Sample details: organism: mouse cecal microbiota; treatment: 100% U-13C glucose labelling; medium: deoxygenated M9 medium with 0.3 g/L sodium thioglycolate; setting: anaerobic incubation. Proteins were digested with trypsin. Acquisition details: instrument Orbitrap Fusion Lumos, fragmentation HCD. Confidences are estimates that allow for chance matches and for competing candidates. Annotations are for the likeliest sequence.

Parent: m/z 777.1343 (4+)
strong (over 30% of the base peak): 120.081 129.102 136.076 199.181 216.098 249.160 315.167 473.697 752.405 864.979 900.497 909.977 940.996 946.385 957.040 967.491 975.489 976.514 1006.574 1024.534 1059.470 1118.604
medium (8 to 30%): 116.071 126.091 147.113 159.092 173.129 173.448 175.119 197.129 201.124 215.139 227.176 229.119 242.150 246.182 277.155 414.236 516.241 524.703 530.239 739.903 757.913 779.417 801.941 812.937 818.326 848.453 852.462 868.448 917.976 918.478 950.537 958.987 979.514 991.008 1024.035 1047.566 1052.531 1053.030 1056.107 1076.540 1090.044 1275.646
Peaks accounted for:
mz,ion
129.102,y1-H2O
136.076,Imm-Y
147.113,y1
246.182,y2
473.697,b8²⁺
530.239,b9²⁺
752.405,y15²⁺
801.941,y16²⁺
818.326,b7
852.462,y17²⁺
909.977,y18²⁺
946.385,b8
967.491,y19²⁺
1024.035,y20²⁺
1024.534,y20²⁺+i
1047.566,y10
1059.470,b9
1118.604,y11
Leading candidate: SNNHMYAQIIDDTVGNTIAAASTLDKDVK
Certainty: 90%
Elemental formula: C131H213N37O48S | Theoretical neutral mass: 3104.5084 Da | Share of listed intensity explained: 36% | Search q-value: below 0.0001 | Neutral mass: 3104.508 Da